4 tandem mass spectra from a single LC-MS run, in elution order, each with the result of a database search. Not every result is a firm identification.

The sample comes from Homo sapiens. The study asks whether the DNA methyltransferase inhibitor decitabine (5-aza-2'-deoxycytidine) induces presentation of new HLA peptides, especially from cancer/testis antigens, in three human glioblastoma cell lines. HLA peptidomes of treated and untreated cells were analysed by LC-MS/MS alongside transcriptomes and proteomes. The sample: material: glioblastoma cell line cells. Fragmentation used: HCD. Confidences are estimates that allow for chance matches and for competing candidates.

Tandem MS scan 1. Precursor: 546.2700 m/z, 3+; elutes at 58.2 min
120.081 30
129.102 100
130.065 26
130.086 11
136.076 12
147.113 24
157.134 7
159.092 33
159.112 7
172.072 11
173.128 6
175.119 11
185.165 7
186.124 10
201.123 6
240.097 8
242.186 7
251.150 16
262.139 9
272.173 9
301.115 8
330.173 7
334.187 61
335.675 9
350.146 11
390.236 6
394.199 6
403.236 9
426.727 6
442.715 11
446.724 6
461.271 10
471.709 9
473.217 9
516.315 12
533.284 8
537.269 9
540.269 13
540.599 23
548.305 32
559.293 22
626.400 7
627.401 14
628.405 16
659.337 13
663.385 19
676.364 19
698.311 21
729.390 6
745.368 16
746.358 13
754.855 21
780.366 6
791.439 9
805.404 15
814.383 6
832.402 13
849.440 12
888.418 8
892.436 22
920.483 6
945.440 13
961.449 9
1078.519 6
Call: KLGEMWSEQSAKDK
Probability: 99%
Molecular formula: C70H113N19O24S; Calculated mass: 1635.7927 Da; Precursor error: -2.7 ppm; Intensity explained: 51%
Fragment ions: y1-H2O at 129.102, y1-NH3 at 130.086, y1 at 147.113, Imm-W at 159.092, b2 at 242.186, y2 at 262.139, y6-NH3 2+ at 330.173, y3 at 390.236, y7-H2O 2+ at 394.199, y8 2+ at 446.724, y4 at 461.271, prec-H2O 3+ at 540.269, prec-NH3 3+ at 540.599, y5 at 548.305, b5 at 559.293, y6-NH3 at 659.337, y6 at 676.364, y12 2+ at 698.311, b6 at 745.368, y13 2+ at 754.855, y7 at 805.404, b7-H2O at 814.383, b7 at 832.402, y8 at 892.436, b8 at 961.449, y9 at 1078.519

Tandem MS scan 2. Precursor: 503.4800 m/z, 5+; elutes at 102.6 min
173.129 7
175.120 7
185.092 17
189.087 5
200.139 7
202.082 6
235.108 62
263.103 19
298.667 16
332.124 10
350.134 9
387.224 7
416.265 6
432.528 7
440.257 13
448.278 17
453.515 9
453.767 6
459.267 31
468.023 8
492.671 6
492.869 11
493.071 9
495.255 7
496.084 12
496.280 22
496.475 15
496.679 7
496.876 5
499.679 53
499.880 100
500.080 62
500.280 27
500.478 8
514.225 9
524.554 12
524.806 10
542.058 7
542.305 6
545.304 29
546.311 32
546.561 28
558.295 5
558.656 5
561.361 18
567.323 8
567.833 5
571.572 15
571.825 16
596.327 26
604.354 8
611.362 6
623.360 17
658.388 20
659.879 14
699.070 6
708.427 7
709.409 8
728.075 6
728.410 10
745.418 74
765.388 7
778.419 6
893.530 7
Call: QTTSNLGHLNKPSIQALIHGLNR with an M+1 precursor
Probability: 40%
Next best: QTTSNLGHLN(deam)KPSIQALIHGLNR (confidence 30%); Q(deam)TTSNLGHLNKPSIQALIHGLNR (confidence 10%); none of these (confidence 20%)
Fragment ions, taking the likeliest candidate: y1 at 175.120, y5 2+ at 298.667, y12 3+ at 440.257, y4 at 459.267, prec-H2O 5+ at 499.679, prec-NH3 5+ at 499.880, prec-NH3 5+ isotope at 500.080, prec-NH3 5+ 2nd isotope at 500.280, prec-NH3 5+ 3rd isotope at 500.478, b5-H2O at 514.225, y15 3+ at 558.656, y10 2+ at 567.833, y5 at 596.327, y16 3+ at 604.354, y11 2+ at 611.362, y17 3+ at 623.360, y12 2+ at 659.879, y19 3+ at 699.070, y6 at 709.409, y20 3+ at 728.075, y20 3+ isotope at 728.410, y8 at 893.530

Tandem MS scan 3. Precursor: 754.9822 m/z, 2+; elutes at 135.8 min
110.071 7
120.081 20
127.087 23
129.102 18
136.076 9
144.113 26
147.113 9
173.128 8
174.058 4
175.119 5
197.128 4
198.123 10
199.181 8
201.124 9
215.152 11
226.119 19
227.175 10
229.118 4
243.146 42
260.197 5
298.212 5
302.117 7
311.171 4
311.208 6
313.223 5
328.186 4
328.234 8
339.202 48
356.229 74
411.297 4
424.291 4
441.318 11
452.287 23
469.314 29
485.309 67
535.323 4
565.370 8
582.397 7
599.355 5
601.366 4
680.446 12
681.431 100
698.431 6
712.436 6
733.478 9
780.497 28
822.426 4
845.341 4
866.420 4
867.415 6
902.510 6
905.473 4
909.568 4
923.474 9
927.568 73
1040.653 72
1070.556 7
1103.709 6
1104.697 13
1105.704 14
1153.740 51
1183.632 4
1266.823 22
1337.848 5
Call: (carb)-KAIIIFVPVPQLK
Probability: 95%
Molecular formula: C74H125N17O16; Calculated mass: 1507.9490 Da; Precursor error: +0.5 ppm; Intensity explained: 78%
Fragment ions: Imm-F at 120.081, y1-H2O at 129.102, a1 at 144.113, y1 at 147.113, int(VP) at 197.128, int(II-CO) at 199.181, a2 at 215.152, b2-NH3 at 226.119, int(II) at 227.175, b2 at 243.146, y2 at 260.197, int(AII) at 298.212, a3 at 328.234, b3-NH3 at 339.202, b3 at 356.229, int(AIII) at 411.297, a4 at 441.318, b4-NH3 at 452.287, b4 at 469.314, y4 at 485.309, int(PVPQL) at 535.323, b5-NH3 at 565.370, b5 at 582.397, y6 at 681.431, b6-NH3 at 712.436, y7 at 780.497, y8 at 927.568, y9 at 1040.653, y10 at 1153.740, y11 at 1266.823, y12 at 1337.848

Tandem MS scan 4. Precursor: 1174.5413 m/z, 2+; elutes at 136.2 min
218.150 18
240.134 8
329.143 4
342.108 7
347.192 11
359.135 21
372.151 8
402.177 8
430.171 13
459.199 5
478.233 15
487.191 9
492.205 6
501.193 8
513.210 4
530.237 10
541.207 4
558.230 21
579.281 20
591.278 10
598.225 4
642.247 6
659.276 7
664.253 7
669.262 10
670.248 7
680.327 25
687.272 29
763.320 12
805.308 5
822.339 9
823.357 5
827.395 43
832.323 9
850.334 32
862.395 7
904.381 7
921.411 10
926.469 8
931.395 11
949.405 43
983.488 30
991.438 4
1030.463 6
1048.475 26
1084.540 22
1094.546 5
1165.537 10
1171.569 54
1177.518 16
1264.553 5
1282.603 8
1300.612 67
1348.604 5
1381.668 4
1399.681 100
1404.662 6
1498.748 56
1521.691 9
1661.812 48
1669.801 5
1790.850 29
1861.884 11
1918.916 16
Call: WGDAGAEYVVESTGVFTTMEKA
Probability: 95%
Molecular formula: C104H154N24O36S; Calculated mass: 2347.0678 Da; Precursor error: +0.1 ppm; Intensity explained: 87%
Fragment ions: y2 at 218.150, int(AGAE) at 329.143, y3 at 347.192, b3 at 359.135, a4 at 402.177, b4 at 430.171, a5 at 459.199, y4 at 478.233, b5 at 487.191, a6 at 530.237, b6 at 558.230, y5 at 579.281, a7 at 659.276, b7-H2O at 669.262, y6 at 680.327, b7 at 687.272, a8 at 822.339, y7 at 827.395, b8-H2O at 832.323, b8 at 850.334, a9 at 921.411, y8 at 926.469, b9-H2O at 931.395, b9 at 949.405, y9 at 983.488, b10-H2O at 1030.463, b10 at 1048.475, y10 at 1084.540, prec-H2O 2+ at 1165.537, y11 at 1171.569, b11 at 1177.518, b12 at 1264.553, y12-H2O at 1282.603, y12 at 1300.612, y13-H2O at 1381.668, y13 at 1399.681, y14 at 1498.748, b15 at 1521.691, y15 at 1661.812, y16 at 1790.850, y17 at 1861.884, y18 at 1918.916